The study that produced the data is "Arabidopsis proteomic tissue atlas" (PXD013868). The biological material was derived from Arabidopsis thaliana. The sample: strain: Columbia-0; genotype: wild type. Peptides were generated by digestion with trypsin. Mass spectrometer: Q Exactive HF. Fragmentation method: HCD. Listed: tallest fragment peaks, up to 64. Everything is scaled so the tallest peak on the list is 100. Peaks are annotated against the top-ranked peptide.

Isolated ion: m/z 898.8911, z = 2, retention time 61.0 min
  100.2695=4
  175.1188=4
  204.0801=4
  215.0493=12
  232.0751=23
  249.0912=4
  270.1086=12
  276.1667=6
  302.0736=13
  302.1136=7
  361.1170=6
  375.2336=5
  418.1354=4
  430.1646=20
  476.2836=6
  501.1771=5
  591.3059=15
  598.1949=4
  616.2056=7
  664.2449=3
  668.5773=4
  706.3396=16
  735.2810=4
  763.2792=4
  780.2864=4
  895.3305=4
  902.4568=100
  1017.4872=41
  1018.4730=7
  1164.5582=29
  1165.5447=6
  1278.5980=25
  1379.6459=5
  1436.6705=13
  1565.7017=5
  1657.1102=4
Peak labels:
175.1188: y1 +R
276.1667: y2 +T
375.2336: y3 +V
476.2836: y4 +T
591.3059: y5 +D
706.3396: y6 +D
902.4568: y8 +PV
1017.4872: y9 +D
1164.5582: y10 +F
1278.5980: y11 +N
1379.6459: y12 +T
1436.6705: y13 +G
1565.7017: y14 +E
232.0751: b2 +AC[Carbamidomethyl]
361.1170: b3 +E
418.1354: b4 +G
780.2864: b7 +TNF
895.3305: b8 +D
501.1771: b5-H2O
616.2056: b6-NH3
763.2792: b7-NH3
204.0801: a2
Top hit: AC[Carbamidomethyl]EGTNFDPVDDTVTR (confidence 0.99)
Share of listed intensity explained: 76% | Cleavages seen: 13 of 15 | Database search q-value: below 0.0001 | Stretches of unproven order: A1-C2, P9-V10